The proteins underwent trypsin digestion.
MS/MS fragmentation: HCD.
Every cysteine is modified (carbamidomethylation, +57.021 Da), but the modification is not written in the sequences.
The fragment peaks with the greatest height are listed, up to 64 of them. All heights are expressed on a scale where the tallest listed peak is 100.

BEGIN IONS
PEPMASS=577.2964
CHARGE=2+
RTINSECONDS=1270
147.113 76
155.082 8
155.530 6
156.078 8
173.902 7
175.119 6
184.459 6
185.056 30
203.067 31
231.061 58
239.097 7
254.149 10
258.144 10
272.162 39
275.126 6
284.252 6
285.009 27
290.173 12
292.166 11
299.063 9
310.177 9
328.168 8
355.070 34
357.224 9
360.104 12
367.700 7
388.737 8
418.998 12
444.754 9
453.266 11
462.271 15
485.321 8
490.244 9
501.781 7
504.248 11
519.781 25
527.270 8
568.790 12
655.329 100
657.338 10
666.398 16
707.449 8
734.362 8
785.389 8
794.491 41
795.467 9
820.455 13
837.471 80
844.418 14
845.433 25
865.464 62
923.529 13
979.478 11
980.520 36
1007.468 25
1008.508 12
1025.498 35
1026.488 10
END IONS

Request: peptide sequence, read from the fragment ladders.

Precursor m/z 577.2964 at 2+ works out to 1152.578 Da neutral mass.

The y-ion series, read from the C-terminus, with a start of 19.018 (water plus a proton):
y1 147.113: +128.095 = K
y2 310.177: +163.064 = Y
y? 707.449: +397.272 = a gap of unknown composition
y? 794.491: +87.042 = S
y? 923.529: +129.038 = E
The gap from the last y ion to the whole peptide (MH+) is 230.06, which corresponds to a mass that would fit D + D

b series from the N-terminal end, starting value H+ (1.007):
b2 231.061: +230.054 = a mass that would fit D + D
b3 360.104: +129.043 = E
b? 844.418: +484.314 = a gap of unknown composition
b? 1007.468: +163.050 = Y
Gap between the last b ion and the whole peptide (MH+, less water): 128.11 = K

That gives [230.054 Da]ES[397.272 Da]YK; these steps do not settle the rest.

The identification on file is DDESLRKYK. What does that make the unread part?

The gap of 230.054 is DD, calculated 230.054.
The gap of 397.272 is LRK, calculated 397.280.
The peptide's calculated mass is 1152.578 Da.

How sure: 99%
Fragment annotation:
mz,ion
147.113,y1
231.061,b2
794.491,y6
203.067,a2
1007.468,b8
519.781,y8++
462.271,y7++
844.418,b7
923.529,y7
360.104,b3
568.790,parent-NH3++
453.266,y7-H2O++
504.248,b8++
292.166,y2-H2O
310.177,y2
357.224,int(SLR)
485.321,int(SLRK)
707.449,y5
388.737,y6-H2O++